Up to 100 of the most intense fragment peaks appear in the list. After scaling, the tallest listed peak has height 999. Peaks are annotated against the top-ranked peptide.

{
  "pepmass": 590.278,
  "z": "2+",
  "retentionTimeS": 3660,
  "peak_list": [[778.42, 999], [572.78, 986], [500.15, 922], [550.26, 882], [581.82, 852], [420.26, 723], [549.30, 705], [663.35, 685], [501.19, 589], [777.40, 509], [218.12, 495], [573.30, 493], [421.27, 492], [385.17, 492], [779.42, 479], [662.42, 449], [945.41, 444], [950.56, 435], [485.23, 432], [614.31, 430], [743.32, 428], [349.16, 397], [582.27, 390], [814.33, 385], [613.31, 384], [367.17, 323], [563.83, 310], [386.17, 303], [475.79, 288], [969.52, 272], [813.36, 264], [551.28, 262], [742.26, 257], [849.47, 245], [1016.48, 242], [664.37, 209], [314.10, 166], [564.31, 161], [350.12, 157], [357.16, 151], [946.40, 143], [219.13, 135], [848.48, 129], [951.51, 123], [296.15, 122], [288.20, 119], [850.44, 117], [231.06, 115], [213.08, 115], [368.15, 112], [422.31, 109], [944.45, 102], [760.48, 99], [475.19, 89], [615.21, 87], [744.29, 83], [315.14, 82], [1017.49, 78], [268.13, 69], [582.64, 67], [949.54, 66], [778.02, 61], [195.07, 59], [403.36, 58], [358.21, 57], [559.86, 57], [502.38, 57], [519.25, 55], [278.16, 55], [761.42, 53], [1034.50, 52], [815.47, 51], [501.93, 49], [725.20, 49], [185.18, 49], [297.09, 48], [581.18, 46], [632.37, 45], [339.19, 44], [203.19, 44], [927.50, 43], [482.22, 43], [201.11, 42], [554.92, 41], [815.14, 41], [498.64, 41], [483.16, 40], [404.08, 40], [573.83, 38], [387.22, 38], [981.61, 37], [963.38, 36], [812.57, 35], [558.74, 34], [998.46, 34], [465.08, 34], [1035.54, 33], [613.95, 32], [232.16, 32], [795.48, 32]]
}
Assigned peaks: 218.12 [y2+], 349.16 [y3+], 420.26 [y4+], 549.30 [y5+], 662.42 [y6+], 777.40 [y7+], 848.48 [y8+], 949.54 [y9+], 475.19 [y9++], 231.06 [b2+], 201.11 [y2-NH3+], 213.08 [b2-H2O+], 314.10 [b3-H2O+], 385.17 [b4-H2O+], 613.31 [b6-H2O+], 742.26 [b7-H2O+], 813.36 [b8-H2O+], 944.45 [b9-H2O+], 203.19 [a2+]
Peptide call: ETTADLEAMAK - 99%
Mods: none | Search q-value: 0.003 | Precursor neutral mass: 1178.541 Da | Order not fixed by the main ion series: E1-T2, A10-K11

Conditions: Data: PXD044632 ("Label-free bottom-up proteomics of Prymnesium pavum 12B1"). The sample under study is from Prymnesium parvum. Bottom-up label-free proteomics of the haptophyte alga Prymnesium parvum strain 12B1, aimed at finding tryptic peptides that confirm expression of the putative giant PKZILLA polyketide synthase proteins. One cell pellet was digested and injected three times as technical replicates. The sample: strain: 12B1; material: lyophilized cell pellet; extract: tryptic peptides (urea/SDS lysate). Peptides were generated by digestion with trypsin. Spectra from Orbitrap Fusion, fragmentation method CID. Expect fragment mass errors of up to 0.5 m/z.